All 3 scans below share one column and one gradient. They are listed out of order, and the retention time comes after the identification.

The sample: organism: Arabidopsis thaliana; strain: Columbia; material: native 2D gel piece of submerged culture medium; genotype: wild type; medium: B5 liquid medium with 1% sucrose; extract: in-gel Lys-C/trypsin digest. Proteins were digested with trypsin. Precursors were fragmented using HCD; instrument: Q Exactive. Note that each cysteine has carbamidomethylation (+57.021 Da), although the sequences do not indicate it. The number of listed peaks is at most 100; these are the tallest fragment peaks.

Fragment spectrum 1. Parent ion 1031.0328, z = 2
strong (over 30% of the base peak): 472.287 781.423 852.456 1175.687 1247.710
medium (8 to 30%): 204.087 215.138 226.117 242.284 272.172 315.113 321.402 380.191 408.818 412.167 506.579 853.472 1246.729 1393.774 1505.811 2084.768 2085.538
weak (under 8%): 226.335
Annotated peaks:
781.423  y7+
1175.687  y11+
472.287  y4+
852.456  y8+
1246.729  y12+
1393.774  y13+
272.172  y2+
380.191  PGPQ internal
412.167  b4+
226.117  PQ internal
315.113  b3+
Top candidate: CPGPQQFAPLLAPPDTVPR 99%
RT: 28.4 min

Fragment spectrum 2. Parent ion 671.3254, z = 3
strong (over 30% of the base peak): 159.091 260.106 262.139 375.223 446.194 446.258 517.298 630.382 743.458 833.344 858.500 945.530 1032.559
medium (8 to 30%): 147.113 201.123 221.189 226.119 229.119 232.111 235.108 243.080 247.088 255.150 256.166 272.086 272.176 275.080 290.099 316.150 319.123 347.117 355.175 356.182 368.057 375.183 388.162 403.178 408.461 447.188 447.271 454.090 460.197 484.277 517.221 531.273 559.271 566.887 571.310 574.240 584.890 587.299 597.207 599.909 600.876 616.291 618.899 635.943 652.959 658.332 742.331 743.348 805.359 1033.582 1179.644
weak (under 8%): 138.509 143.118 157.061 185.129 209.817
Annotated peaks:
630.382  y6+
517.298  y5+
262.139  y2+
260.106  b2+
446.258  y4+
1032.559  y10+
945.530  y9+
858.500  y8+
743.458  y7+
375.223  y3+
833.344  b7+
159.091  immonium W
256.166  LAA internal
275.080  GGC internal
559.271  b4+
616.291  b5+
531.273  a4+
147.113  y1+
290.099  SSD internal
232.111  a2+
517.221  CWLG internal
201.123  DI-CO internal
388.162  LGGC internal
235.108  FS internal
347.117  CW internal
319.123  CW-CO internal
272.086  SSD-H2O internal
229.119  DI internal
316.150  SDI internal
185.129  LA internal
Top candidate: VCWLGGCFSSDILAAIDK 99%
RT: 38.1 min

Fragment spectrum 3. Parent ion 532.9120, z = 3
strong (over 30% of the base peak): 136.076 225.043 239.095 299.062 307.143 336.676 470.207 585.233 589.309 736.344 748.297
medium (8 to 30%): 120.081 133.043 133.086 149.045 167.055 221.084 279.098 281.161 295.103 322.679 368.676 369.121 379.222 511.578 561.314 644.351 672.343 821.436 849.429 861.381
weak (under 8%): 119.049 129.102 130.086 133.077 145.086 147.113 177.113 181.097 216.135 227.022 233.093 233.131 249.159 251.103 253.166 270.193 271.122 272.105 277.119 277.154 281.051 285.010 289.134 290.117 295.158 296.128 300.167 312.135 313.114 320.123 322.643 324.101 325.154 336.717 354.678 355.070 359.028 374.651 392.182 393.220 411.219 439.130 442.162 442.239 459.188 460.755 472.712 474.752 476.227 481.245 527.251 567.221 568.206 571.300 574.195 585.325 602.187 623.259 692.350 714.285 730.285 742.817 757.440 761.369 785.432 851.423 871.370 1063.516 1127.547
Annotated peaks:
589.309  b5+
736.344  b6+
748.297  y5+
136.076  immonium Y
585.233  y4+
307.143  y2+
470.207  y3+
561.314  a5+
861.381  y6+
821.436  a7+
368.676  b6++
849.429  b7+
672.343  b6-CH4SO+
511.578  precursor-CH4SO+++
120.081  immonium F
279.098  YD internal
133.043  immonium C(cam)
129.102  y1-H2O+
147.113  y1+
442.239  b4+
324.101  YC internal
442.162  YDY internal
439.130  DYC internal
289.134  y2-H2O+
251.103  YD-CO internal
392.182  IYD internal
253.166  b2-NH3+
130.086  y1-NH3+
290.117  y2-NH3+
270.193  b2+
249.159  IY-CO internal
295.158  b5++
374.651  y5++
1063.516  b9-CH4SO+
785.432  b7-CH4SO+
567.221  y4-H2O+
277.154  IY internal
568.206  y4-NH3+
476.227  RDGF internal
571.300  b5-H2O+
320.123  DGF internal
730.285  y5-H2O+
Top candidate: IRDGFM(ox)IYDYCK 99%
RT: 21.0 min